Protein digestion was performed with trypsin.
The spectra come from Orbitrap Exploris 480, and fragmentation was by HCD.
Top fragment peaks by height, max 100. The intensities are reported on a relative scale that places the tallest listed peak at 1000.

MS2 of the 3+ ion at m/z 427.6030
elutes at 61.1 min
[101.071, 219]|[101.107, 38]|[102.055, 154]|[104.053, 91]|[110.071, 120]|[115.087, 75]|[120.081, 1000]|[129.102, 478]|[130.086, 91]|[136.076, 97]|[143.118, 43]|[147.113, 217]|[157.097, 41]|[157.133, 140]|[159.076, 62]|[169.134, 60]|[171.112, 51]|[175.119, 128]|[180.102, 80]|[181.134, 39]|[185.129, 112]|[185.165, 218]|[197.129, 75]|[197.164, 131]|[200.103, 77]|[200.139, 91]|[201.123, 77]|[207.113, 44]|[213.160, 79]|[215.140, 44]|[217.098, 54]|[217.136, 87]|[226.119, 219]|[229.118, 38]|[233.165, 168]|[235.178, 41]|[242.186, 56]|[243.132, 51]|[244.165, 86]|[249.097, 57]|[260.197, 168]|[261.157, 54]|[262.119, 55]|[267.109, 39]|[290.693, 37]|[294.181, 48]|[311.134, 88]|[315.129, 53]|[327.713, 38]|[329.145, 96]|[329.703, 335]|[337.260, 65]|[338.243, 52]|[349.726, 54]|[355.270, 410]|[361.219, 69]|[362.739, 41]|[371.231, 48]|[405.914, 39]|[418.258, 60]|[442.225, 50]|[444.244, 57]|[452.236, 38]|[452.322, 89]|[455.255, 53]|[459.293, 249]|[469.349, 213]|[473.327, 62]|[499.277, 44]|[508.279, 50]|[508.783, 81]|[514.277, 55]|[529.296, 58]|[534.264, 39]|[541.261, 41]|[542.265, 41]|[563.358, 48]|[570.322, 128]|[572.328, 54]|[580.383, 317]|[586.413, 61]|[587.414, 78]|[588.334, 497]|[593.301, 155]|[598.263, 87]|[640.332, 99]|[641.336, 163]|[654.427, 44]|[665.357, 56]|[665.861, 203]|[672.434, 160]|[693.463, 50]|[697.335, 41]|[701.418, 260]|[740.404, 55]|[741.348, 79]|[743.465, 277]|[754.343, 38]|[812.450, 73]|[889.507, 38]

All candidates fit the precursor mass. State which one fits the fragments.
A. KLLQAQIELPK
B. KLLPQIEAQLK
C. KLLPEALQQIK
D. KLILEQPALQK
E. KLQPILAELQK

KLLPQIEAQLK, choice B.

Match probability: 0.99
Identified fragments:
y1: 147.113
y2: 260.197
y4: 459.293
y5: 588.334
y6: 701.418
b2: 242.186
b3: 355.270
b4: 452.322
b5: 580.383
b5^2: 290.693
b6: 693.463
y1-H2O: 129.102
y1-NH3: 130.086
y3-NH3: 371.231
y5-H2O: 570.322
y7-NH3: 812.450
y8-NH3^2: 455.255
b3-H2O: 337.260
b3-NH3: 338.243
b3-H2O^2: 169.134
b5-NH3: 563.358
a1: 101.107
EAQ-H2O internal: 311.134
EAQ internal: 329.145
Q immonium: 101.071
E immonium: 102.055